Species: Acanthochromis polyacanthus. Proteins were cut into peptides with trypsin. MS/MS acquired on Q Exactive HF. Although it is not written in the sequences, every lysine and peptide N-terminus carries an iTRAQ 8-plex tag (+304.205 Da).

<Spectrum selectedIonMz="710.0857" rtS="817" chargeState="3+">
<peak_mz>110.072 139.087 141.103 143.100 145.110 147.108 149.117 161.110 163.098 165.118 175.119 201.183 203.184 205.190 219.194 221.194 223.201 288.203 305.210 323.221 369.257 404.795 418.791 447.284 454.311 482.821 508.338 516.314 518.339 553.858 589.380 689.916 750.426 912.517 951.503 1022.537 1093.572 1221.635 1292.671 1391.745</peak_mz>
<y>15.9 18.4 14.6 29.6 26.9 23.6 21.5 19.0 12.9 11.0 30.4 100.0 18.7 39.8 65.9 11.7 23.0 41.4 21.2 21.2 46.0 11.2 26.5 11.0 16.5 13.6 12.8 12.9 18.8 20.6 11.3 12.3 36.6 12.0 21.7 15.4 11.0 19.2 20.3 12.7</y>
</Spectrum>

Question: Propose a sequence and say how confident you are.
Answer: KVAGAAASNPHVEIR [secure]

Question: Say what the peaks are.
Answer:
- y_1, 175.119
- y_2, 288.203
- y_4, 516.314
- y_6, 750.426
- y_8, 951.503
- y_9, 1022.537
- y_10, 1093.572
- y_12, 1221.635
- y_13, 1292.671
- y_14, 1391.745
- b_1++, 369.257
- b_2++, 418.791
- b_3++, 454.311
- b_4++, 482.821
- b_5++, 518.339
- b_6++, 553.858
- b_7++, 589.380
- b_9++, 689.916
- b_13-NH3++, 912.517
- imm(H), 110.072
- intact tag, 305.210

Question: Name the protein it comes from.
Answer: Cellular retinoic acid-binding protein 1 (A0A3Q1HQX7), residues 31 to 45; the same sequence is also encoded elsewhere (other genes: 1).

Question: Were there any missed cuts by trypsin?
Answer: 1 left uncut: after K1.

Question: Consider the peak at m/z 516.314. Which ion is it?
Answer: The ion observed at m/z 516.314 is y_4. It represents the last 4 residues (VEIR), charge 1+.